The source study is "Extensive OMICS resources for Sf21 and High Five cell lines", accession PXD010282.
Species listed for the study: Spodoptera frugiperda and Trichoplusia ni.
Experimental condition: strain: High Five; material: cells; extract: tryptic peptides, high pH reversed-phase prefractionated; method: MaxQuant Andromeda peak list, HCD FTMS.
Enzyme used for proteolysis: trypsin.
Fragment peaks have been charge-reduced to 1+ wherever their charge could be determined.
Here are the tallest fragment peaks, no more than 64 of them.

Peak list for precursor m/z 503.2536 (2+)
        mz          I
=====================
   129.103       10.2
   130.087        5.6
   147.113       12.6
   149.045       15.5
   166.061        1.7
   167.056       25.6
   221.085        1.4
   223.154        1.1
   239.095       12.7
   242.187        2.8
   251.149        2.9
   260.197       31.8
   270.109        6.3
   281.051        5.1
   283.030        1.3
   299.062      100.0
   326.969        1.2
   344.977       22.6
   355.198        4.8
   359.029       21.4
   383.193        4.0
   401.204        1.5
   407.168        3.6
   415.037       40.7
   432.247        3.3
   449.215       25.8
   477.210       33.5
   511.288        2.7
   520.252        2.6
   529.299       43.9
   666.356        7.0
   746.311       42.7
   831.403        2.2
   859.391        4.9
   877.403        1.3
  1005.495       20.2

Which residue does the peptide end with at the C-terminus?
It is lysine (K).

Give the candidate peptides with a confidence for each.
- (pyro)-QDIHPGDLK (0.99)

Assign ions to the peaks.
mz,ion
129.10,y1-H2O
130.09,y1-NH3
147.11,y1
242.19,y2-H2O
260.20,y2
270.11,int. PGD
383.19,int. PGDL
407.17,int. HPGD
432.25,y4
449.22,a4
477.21,b4
511.29,y5-H2O
529.30,y5
666.36,y6
746.31,b7
831.40,a8
859.39,b8
1005.50,p

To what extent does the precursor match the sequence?
The error is -0.1 ppm, given a calculated m/z of 503.2536.

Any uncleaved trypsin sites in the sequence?
Missed cleavages: none.